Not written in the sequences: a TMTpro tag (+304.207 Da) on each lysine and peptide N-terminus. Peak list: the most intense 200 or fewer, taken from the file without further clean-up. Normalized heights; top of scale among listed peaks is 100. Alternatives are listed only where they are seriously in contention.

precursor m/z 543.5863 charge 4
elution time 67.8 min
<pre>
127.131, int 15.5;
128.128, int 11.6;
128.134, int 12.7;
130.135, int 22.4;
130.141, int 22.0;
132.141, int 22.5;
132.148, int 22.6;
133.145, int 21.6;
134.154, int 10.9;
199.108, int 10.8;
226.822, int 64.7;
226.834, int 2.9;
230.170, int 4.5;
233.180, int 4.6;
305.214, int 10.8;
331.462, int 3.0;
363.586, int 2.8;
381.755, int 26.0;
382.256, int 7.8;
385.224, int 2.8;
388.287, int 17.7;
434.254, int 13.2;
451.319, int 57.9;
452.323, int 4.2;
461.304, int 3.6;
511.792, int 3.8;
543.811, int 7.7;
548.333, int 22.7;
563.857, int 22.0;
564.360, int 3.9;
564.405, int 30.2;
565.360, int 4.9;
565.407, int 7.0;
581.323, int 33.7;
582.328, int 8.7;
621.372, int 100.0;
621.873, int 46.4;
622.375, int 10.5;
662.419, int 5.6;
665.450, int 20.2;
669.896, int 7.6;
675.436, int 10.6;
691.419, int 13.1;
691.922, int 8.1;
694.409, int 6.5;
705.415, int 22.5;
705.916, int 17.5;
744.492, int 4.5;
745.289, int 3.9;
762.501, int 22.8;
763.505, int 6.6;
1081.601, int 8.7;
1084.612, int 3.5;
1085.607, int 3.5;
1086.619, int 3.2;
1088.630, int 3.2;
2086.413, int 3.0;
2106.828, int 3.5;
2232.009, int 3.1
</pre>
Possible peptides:
- EFIKDPAPTLK	confident
Modified residues: only the fixed ones; Chemical formula: C83[13C]21H170N16[15N]6O26; Error: -1.0 ppm; Bonds covered: 10 of 10; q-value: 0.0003; Taxon: Bdellovibrio bacteriovorus; Measured neutral mass: 2170.316 Da; Residues whose order the peaks leave open: none
Assigned peaks:
b(5)(2+) 621.372
y(1) 451.319
b(5)(2+) M+1 621.873
b(2) 581.323
y(2) 564.405
y(4)(2+) 381.755
y(4) 762.501
internal KD 548.333
reporter ion 132.148
b(7)(2+) 705.415
reporter ion 132.141
reporter ion 130.135
b(4)(2+) 563.857
reporter ion 130.141
reporter ion 133.145
y(3) 665.450
b(7)(2+) M+1 705.916
reporter ion 127.131
b(1) 434.254
reporter ion 128.134
reporter ion 128.128
reporter ion 134.154
whole tag 305.214
internal PT 199.108
b(5)(2+) M+2 622.375
b(2) M+1 582.328
y(4)(2+) M+1 382.256
b(6)(2+) 669.896
y(2) M+1 565.407
y(4) M+1 763.505
b(3) 694.409
y(4)-18 744.492
y(1) M+1 452.323
b(4)(2+) M+1 564.360

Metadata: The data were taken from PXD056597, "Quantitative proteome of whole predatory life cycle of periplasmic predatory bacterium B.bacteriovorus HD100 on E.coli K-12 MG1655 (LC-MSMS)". The sample analysed here came from Bdellovibrio bacteriovorus HD100. Sample details: strain: HD100 and K-12 MG1655; material: cell pellet; genotype: wild type; medium: Ca/HEPES buffer. The sample was digested using trypsin. MS instrument: Orbitrap Fusion Lumos.